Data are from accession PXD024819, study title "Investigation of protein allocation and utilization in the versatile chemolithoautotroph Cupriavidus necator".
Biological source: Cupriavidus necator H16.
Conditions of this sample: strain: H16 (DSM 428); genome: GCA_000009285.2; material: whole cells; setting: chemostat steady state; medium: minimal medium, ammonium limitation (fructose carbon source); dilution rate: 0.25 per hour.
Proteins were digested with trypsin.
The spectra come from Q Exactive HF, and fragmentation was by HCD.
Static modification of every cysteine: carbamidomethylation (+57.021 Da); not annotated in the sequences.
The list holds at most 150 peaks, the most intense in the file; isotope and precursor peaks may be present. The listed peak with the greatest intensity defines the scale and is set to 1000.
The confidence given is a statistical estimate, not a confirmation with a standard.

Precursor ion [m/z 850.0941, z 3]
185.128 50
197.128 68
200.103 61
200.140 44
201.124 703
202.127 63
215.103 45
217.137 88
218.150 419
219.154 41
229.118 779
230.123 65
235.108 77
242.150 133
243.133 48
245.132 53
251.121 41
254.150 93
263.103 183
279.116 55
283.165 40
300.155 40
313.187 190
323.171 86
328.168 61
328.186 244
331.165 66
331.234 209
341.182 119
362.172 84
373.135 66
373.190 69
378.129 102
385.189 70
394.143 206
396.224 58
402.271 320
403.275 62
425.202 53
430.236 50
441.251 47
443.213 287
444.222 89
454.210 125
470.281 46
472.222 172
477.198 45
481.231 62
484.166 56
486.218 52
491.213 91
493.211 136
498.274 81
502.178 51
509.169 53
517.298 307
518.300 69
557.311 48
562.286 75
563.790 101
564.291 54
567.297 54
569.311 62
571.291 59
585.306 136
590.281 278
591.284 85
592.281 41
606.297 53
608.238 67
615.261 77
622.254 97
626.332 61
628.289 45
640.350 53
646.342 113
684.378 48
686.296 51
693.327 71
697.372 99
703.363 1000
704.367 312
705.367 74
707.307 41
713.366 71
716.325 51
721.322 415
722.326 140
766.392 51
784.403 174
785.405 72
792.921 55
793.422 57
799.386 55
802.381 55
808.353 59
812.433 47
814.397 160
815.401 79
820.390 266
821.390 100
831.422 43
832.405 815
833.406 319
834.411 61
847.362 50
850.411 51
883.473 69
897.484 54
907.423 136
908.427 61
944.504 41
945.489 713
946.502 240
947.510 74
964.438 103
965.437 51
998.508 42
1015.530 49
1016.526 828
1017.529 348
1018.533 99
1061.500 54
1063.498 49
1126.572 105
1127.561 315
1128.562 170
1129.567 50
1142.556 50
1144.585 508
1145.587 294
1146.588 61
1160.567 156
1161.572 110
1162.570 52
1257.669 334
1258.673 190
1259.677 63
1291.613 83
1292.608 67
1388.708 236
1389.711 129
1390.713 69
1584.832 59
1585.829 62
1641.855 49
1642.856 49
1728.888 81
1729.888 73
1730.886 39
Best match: DLVDFMVSGPVMIQALEGEN(deam)AIAK (confident)
Precursor mass error: +0.2 ppm
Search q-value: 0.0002
Observed mass: 2547.260 Da
Matched peaks:
218.150 y(2)
331.234 y(3)
402.271 y(4)
517.298 y(5)
646.342 y(6)
703.363 y(7)
832.405 y(8)
945.489 y(9)
1016.526 y(10)
1144.585 y(11)
1257.669 y(12)
1388.708 y(13)
1584.832 y(15)
792.921 y(15)++
1641.855 y(16)
1728.888 y(17)
229.118 b(2)
328.186 b(3)
443.213 b(4)
590.281 b(5)
721.322 b(6)
820.390 b(7)
907.423 b(8)
964.438 b(9)
1061.500 b(10)
1160.567 b(11)
1291.613 b(12)
200.140 y(2)-H2O
814.397 y(8)-H2O
998.508 y(10)-H2O
1126.572 y(11)-H2O
1127.561 y(11)-NH3
563.790 y(11)-H2O++
784.403 y(15)-NH3++
425.202 b(4)-H2O
802.381 b(7)-H2O
1142.556 b(11)-H2O
201.124 a(2)
562.286 a(5)
693.327 a(6)
185.128 internal-AL
197.128 internal-PV
200.103 internal-QA
215.103 internal-VD
217.137 internal-MI-CO
235.108 internal-DF-CO
242.150 internal-IQ
243.133 internal-LE
245.132 internal-MI
251.121 internal-FM-CO
254.150 internal-GPV
263.103 internal-DF
279.116 internal-FM
300.155 internal-LEG
313.187 internal-IQA
328.168 internal-PVM
341.182 internal-VSGP
362.172 internal-VDF
373.135 internal-GEN(deam)A
373.190 internal-MIQ
385.189 internal-GPVM
394.143 internal-DFM
441.251 internal-PVMI
493.211 internal-VDFM
569.311 internal-PVMIQ
640.350 internal-PVMIQA
202.127 a(2) isotope
219.154 y(2) isotope
230.123 b(2) isotope
403.275 y(4) isotope
518.300 y(5) isotope
564.291 y(11)-H2O++ isotope
591.284 b(5) isotope
704.367 y(7) isotope
705.367 y(7) 2nd isotope
722.326 b(6) isotope
793.422 y(15)++ isotope
815.401 y(8)-H2O isotope
821.390 b(7) isotope
833.406 y(8) isotope
834.411 y(8) 2nd isotope
908.427 b(8) isotope
965.437 b(9) isotope
1017.529 y(10) isotope
1018.533 y(10) 2nd isotope
1128.562 y(11)-NH3 isotope
1129.567 y(11)-NH3 2nd isotope
1145.587 y(11) isotope
1146.588 y(11) 2nd isotope
1161.572 b(11) isotope
1162.570 b(11) 2nd isotope
1258.673 y(12) isotope
1259.677 y(12) 2nd isotope
1292.608 b(12) isotope
1389.711 y(13) isotope
1390.713 y(13) 2nd isotope
1585.829 y(15) isotope
1642.856 y(16) isotope
1729.888 y(17) isotope
1730.886 y(17) 2nd isotope